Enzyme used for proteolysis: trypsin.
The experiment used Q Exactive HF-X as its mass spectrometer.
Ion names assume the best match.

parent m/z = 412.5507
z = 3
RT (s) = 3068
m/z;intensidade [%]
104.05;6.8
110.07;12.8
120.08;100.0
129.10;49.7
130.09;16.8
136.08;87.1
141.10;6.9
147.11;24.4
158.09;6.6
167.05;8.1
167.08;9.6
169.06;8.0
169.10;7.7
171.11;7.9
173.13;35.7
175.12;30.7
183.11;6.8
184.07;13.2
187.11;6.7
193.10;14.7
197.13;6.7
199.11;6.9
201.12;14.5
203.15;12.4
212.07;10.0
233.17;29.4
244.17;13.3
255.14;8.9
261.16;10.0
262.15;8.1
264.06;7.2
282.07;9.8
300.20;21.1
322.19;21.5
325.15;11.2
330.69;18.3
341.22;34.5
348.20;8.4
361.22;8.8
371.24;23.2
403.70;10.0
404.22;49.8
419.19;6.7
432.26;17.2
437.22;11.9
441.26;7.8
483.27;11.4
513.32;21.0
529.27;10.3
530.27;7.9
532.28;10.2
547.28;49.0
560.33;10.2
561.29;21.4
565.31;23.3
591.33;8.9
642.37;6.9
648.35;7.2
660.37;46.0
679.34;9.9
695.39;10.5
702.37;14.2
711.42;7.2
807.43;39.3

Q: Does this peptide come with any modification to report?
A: Nope.

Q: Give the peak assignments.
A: 120.08 -> imm F, 404.22 -> y6++, 129.10 -> y1-H2O+, 547.28 -> y4+, 660.37 -> y5+, 807.43 -> y6+, 147.11 -> y1+, 330.69 -> y5++, 432.26 -> y3+, 130.09 -> y1-NH3+, 529.27 -> y4-H2O+, 212.07 -> b2-NH3+

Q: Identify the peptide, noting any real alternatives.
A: NNSLFIDREK
Posterior probability: 0.99

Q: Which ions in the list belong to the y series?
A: y1, y3, y4, y5 and y6.